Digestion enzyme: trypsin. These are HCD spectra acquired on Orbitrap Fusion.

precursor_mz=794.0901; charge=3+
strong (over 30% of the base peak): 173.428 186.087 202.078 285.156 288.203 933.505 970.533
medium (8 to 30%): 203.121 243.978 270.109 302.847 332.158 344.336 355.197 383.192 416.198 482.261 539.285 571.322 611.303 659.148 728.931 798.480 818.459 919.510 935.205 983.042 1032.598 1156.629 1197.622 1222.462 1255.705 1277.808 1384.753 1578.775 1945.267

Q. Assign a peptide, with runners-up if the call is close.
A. ANVMVPGDIVEVSVGDKVPADIR
Certainty: 99%

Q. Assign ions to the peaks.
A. y18++ at 933.505; y2 at 288.203; b2 at 186.087; b3 at 285.156; y9 at 970.533; y11 at 1156.629; y5 at 571.322; y7 at 798.480; y19++ at 983.042; int(PGDI) at 383.192; int(PGDIV) at 482.261; y12 at 1255.705; int(PGD) at 270.109; b4 at 416.198; int(PGDIVE) at 611.303; y13 at 1384.753

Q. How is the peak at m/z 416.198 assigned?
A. Identity of m/z 416.198: b4 - the first 4 residues (ANVM), charge 1+.